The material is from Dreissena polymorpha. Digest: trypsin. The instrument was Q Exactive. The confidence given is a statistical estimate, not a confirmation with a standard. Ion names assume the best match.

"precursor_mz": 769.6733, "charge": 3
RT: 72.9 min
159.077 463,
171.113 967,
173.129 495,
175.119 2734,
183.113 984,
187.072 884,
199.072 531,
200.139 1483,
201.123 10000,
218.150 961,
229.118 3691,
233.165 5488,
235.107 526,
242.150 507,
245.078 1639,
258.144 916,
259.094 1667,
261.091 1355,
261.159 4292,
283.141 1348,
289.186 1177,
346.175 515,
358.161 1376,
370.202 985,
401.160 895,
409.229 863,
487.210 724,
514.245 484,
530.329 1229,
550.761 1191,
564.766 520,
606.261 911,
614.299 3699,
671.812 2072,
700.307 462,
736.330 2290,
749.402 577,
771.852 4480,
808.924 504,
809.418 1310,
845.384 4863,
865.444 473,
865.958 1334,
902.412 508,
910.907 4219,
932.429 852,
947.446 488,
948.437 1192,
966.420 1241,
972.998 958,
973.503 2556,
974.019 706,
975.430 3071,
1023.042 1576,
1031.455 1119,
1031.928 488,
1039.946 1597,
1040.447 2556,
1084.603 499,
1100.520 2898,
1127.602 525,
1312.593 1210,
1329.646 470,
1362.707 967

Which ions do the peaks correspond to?
| m/z | ion |
|---|---|
| 175.119 | y1 +R |
| 370.202 | y6(2+) |
| 564.766 | y9(2+) +MEE |
| 614.299 | y10(2+) +V |
| 671.812 | y11(2+) +D |
| 736.330 | y12(2+) +E |
| 771.852 | y13(2+) +A |
| 845.384 | y14(2+) +F |
| 910.907 | y15(2+) +M |
| 975.430 | y16(2+) +E |
| 1039.946 | y17(2+) +E |
| 229.118 | b2 +DL |
| 358.161 | b3 +E |
| 966.420 | y16-18(2+) |
| 201.123 | a2 |
| 245.078 | internal-ED |
| 259.094 | internal-EE |
| 261.091 | internal-EM |
| 1040.447 | y17(2+)+i |

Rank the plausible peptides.
DLEEMFAEDVMEEHREAAR (0.99)

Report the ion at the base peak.
Peak at m/z 201.123, assigned a2: the first 2 residues (DL), charge 1+, minus CO.